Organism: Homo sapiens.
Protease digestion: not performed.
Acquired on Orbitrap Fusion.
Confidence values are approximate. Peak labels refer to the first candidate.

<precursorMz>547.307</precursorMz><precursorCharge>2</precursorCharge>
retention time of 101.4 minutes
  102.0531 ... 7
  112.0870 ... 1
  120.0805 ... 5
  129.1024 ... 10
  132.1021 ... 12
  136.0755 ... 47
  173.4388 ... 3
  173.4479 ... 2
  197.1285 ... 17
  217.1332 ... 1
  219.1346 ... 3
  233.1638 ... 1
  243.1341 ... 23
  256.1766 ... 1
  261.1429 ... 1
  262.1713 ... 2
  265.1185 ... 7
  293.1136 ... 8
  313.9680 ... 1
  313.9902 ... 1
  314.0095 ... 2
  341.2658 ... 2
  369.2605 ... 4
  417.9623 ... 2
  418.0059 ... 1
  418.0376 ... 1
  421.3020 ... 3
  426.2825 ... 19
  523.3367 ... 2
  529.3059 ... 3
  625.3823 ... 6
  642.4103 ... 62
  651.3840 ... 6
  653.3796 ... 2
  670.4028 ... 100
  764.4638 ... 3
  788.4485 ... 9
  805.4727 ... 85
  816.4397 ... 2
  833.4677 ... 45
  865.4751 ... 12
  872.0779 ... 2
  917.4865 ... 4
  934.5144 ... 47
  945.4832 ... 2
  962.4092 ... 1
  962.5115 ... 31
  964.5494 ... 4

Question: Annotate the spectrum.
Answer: [(132.10, "y1"), (261.14, "y2"), (256.18, "b2"), (369.26, "b3"), (426.28, "b4"), (523.34, "b5"), (262.17, "b5++"), (670.40, "b6"), (833.47, "b7"), (962.51, "b8"), (243.13, "y2-H2O"), (653.38, "b6-NH3"), (816.44, "b7-NH3"), (945.48, "b8-NH3"), (341.27, "a3"), (642.41, "a6"), (805.47, "a7"), (934.51, "a8"), (265.12, "internal-YE-CO"), (293.11, "internal-YE"), (112.09, "immonium R-NH3"), (120.08, "immonium F"), (136.08, "immonium Y")]

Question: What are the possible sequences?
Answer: RVIGPFYEI [0.99]